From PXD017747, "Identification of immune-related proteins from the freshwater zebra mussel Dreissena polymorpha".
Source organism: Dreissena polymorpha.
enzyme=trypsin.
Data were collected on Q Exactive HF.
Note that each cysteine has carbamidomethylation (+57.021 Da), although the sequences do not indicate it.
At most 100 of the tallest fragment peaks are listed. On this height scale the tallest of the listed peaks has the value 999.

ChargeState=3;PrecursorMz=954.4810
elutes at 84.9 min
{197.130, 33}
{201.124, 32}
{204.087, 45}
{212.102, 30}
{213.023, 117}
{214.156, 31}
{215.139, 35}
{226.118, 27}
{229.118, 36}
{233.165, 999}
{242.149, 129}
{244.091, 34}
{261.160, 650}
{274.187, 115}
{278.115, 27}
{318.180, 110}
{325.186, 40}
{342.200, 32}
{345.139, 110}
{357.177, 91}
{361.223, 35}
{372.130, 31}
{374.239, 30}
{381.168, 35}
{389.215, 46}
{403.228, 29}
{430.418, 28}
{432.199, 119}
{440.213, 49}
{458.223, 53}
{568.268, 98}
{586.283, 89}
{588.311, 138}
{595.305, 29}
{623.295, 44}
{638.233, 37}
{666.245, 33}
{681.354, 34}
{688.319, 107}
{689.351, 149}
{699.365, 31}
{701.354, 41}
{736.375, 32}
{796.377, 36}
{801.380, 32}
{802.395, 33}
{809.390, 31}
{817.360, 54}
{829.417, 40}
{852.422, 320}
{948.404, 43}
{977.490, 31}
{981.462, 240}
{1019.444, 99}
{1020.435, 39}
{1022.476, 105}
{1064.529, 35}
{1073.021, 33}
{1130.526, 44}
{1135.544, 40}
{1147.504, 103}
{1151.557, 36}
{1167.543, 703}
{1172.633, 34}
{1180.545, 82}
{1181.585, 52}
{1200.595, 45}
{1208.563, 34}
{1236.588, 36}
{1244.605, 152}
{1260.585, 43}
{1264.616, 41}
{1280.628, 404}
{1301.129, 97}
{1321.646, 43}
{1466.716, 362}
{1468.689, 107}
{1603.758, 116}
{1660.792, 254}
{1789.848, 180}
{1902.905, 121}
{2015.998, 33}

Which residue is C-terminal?
That is arginine (R).

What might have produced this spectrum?
* IFLGATDQLIEGHWIWEYTGQEVR - 99%

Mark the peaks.
274.19 = y2, 403.23 = y3, 588.31 = y5, 689.35 = y6, 852.42 = y7, 981.46 = y8, 1167.54 = y9, 1280.63 = y10, 1466.72 = y11, 1603.76 = y12, 802.40 = y12(2+), 1660.79 = y13, 1789.85 = y14, 1902.91 = y15, 2016.00 = y16, 1244.61 = y21(2+), 1301.13 = y22(2+), 261.16 = b2, 374.24 = b3, 829.42 = b8-NH3, 233.17 = a2, 201.12 = int(EV-CO), 214.16 = int(QL-CO), 229.12 = int(EV), 242.15 = int(QL), 244.09 = int(DQ), 318.18 = int(FLG), 345.14 = int(TDQ), 357.18 = int(DQL), 381.17 = int(GHW), 389.22 = int(FLGA), 458.22 = int(TDQL)

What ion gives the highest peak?
At m/z 233.165 the ion is a2, which denotes the first 2 residues (IF), charge 1+, minus CO.

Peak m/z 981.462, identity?
m/z 981.462 is identified as y8, representing the last 8 residues (EYTGQEVR), charge 1+.